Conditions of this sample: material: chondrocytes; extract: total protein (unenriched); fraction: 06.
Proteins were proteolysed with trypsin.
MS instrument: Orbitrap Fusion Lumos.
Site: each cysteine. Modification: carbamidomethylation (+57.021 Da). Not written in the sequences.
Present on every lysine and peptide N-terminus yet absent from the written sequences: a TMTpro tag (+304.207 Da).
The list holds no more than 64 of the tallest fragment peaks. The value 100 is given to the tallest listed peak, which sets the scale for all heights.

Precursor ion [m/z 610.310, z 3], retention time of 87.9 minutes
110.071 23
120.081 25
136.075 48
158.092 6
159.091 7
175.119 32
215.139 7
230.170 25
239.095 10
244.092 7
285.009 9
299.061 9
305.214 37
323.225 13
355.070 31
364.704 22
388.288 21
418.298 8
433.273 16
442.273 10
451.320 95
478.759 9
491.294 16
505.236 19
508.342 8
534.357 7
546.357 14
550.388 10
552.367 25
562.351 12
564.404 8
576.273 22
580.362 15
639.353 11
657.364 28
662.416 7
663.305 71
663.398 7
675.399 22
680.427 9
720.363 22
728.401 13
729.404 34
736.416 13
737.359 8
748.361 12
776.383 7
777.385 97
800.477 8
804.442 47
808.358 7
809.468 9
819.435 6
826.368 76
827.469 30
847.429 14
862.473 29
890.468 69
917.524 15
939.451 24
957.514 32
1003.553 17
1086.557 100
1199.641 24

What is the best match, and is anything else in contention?
WGGDGLLYSASQDR (prob. 99%)

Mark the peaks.
imm. Y at 136.075, y(1)-NH3 at 158.092, imm. W at 159.091, y(1) at 175.119, tag ion at 305.214, b(1) at 491.294, y(4) at 505.236, y(5) at 576.273, y(6) at 663.305, b(4) at 720.363, b(5) at 777.385, y(7)-H2O at 808.358, y(7) at 826.368, a(6) at 862.473, b(6) at 890.468, y(8) at 939.451, b(7) at 1003.553
Likely co-fragmented peptide: HSQAVEELADQLEQTK, charge 4, m/z 609.33; its peaks: y(1) at 451.320, y(2) at 552.367, b(3) at 657.364, y(3) at 680.427, b(4) at 728.401, y(4) at 809.468, b(5) at 827.469